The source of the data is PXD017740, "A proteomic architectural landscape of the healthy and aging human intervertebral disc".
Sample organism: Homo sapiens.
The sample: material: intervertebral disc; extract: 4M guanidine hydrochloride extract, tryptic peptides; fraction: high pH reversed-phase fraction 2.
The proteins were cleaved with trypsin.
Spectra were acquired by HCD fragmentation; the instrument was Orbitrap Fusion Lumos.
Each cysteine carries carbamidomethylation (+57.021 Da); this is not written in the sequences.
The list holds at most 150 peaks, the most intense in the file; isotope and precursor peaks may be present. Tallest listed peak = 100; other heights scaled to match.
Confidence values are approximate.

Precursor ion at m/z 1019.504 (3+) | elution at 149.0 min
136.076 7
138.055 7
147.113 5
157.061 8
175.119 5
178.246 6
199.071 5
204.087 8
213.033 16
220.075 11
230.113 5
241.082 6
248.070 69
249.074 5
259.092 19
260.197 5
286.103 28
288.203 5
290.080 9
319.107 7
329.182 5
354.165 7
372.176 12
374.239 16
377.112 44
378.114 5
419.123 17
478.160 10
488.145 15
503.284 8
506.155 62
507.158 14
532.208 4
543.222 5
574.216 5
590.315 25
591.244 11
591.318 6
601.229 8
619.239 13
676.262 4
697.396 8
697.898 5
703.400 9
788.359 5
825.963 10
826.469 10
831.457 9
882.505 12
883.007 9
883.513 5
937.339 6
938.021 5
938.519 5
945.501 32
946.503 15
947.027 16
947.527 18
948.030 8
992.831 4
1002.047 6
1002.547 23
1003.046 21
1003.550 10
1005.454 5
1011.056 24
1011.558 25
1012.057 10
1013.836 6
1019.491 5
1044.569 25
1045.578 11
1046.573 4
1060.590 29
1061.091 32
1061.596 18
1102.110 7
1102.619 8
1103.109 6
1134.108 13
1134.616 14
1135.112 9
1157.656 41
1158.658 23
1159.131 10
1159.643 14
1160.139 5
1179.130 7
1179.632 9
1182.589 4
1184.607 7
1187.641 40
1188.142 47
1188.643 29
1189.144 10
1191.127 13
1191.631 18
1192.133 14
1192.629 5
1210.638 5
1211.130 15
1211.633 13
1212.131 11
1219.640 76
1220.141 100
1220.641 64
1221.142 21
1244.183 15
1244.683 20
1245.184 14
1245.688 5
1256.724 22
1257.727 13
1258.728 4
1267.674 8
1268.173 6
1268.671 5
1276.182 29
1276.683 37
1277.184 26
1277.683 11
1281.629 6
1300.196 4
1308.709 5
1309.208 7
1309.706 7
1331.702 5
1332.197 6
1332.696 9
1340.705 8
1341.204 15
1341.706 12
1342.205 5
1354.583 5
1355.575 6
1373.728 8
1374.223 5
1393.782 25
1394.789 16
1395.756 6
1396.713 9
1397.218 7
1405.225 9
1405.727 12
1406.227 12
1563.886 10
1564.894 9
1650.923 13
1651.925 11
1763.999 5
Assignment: SCEELGNM(+15.99)VQELSGLHVLVNQLSENLK
Probability: 0.99
Mods: oxidation on M8; Backbone bonds with an ion: 24 of 26; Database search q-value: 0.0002; Source protein: Thrombospondin-2 (THBS2, P35442); Residues: 269-295; Order taken from the database: S1-C2, G14-L15
Ions assigned: 147.113 -> y1, 260.197 -> y2, 374.239 -> y3, 503.284 -> y4, 590.315 -> y5, 703.400 -> y6, 831.457 -> y7, 945.501 -> y8, 1044.569 -> y9, 1157.656 -> y10, 1256.724 -> y11, 1393.782 -> y12, 697.396 -> y12^2, 1563.886 -> y14, 1650.923 -> y15, 825.963 -> y15^2, 1763.999 -> y16, 882.505 -> y16^2, 947.027 -> y17^2, 1011.056 -> y18^2, 1060.590 -> y19^2, 1134.108 -> y20^2, 1191.127 -> y21^2, 1219.640 -> y22^2, 1276.182 -> y23^2, 1340.705 -> y24^2, 1405.225 -> y25^2, 248.070 -> b2, 377.112 -> b3, 506.155 -> b4, 619.239 -> b5, 676.262 -> b6, 937.339 -> b8, 938.021 -> y17-18^2, 1002.047 -> y18-18^2, 1002.547 -> y18-17^2, 1102.110 -> y20-64^2, 1159.131 -> y21-64^2, 1187.641 -> y22-64^2, 1210.638 -> y22-18^2, 1211.130 -> y22-17^2, 1244.183 -> y23-64^2, 1267.674 -> y23-17^2, 1308.709 -> y24-64^2, 1331.702 -> y24-18^2, 1396.713 -> y25-17^2, 488.145 -> b4-18, 601.229 -> b5-18, 220.075 -> a2, 478.160 -> a4, 591.244 -> a5, 1013.836 -> precursor-17^3, 241.082 -> int EE-18, 259.092 -> int EE, 290.080 -> int CE, 319.107 -> int GNM(+15.99), 329.182 -> int QLS, 354.165 -> int EEL-18, 372.176 -> int EEL, 419.123 -> int CEE, 532.208 -> int CEEL, 249.074 -> b2 isotope, 378.114 -> b3 isotope, 507.158 -> b4 isotope, 591.318 -> y5 isotope, 697.898 -> y12^2 isotope, 826.469 -> y15^2 isotope, 883.007 -> y16^2 isotope, 883.513 -> y16^2 2nd isotope, 938.519 -> y17-18^2 isotope, 946.503 -> y8 isotope, 947.527 -> y17^2 isotope, 948.030 -> y17^2 2nd isotope, 1003.046 -> y18-17^2 isotope, 1003.550 -> y18-17^2 2nd isotope, 1011.558 -> y18^2 isotope, 1012.057 -> y18^2 2nd isotope, 1045.578 -> y9 isotope, 1046.573 -> y9 2nd isotope, 1061.091 -> y19^2 isotope, 1061.596 -> y19^2 2nd isotope, 1102.619 -> y20-64^2 isotope, 1134.616 -> y20^2 isotope, 1135.112 -> y20^2 2nd isotope, 1158.658 -> y10 isotope, 1159.643 -> y21-64^2 isotope, 1160.139 -> y21-64^2 2nd isotope, 1188.142 -> y22-64^2 isotope, 1188.643 -> y22-64^2 2nd isotope, 1189.144 -> y22-64^2 3rd isotope, 1191.631 -> y21^2 isotope, 1192.133 -> y21^2 2nd isotope, 1192.629 -> y21^2 3rd isotope, 1211.633 -> y22-17^2 isotope, 1212.131 -> y22-17^2 2nd isotope, 1220.141 -> y22^2 isotope, 1220.641 -> y22^2 2nd isotope, 1221.142 -> y22^2 3rd isotope, 1244.683 -> y23-64^2 isotope, 1245.184 -> y23-64^2 2nd isotope, 1245.688 -> y23-64^2 3rd isotope, 1257.727 -> y11 isotope, 1258.728 -> y11 2nd isotope, 1268.173 -> y23-17^2 isotope, 1268.671 -> y23-17^2 2nd isotope, 1276.683 -> y23^2 isotope, 1277.184 -> y23^2 2nd isotope, 1277.683 -> y23^2 3rd isotope, 1309.208 -> y24-64^2 isotope, 1309.706 -> y24-64^2 2nd isotope, 1332.197 -> y24-18^2 isotope, 1332.696 -> y24-18^2 2nd isotope, 1341.204 -> y24^2 isotope, 1341.706 -> y24^2 2nd isotope, 1342.205 -> y24^2 3rd isotope, 1394.789 -> y12 isotope, 1397.218 -> y25-17^2 isotope, 1405.727 -> y25^2 isotope, 1406.227 -> y25^2 2nd isotope, 1564.894 -> y14 isotope, 1651.925 -> y15 isotope